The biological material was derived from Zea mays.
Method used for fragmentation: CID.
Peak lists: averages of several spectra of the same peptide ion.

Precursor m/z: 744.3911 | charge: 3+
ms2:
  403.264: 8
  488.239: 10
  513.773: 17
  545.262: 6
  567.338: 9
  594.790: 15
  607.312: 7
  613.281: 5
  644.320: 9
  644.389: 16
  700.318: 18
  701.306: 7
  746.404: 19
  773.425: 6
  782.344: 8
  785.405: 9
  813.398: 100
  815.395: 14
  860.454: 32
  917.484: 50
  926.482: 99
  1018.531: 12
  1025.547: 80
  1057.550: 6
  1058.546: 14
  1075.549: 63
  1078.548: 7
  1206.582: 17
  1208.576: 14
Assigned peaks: b5 at 488.239; y12-H2O^2+ at 594.790; b12^2+ at 607.312; y13-H2O^2+ at 644.320; y6 at 644.389; b7 at 700.318; y7 at 773.425; a8 at 785.405; b8 at 813.398; y8 at 860.454; y9 at 917.484; b9 at 926.482; y10 at 1018.531; b10 at 1025.547; y11-H2O at 1057.550; y11 at 1075.549; y12 at 1206.582
ID: STGNKPDLIVMGTGSELEIAAK
Match probability: 0.70
Lower-ranked matches: STGNKPDIIVMGTGSELEIAAK, 0.25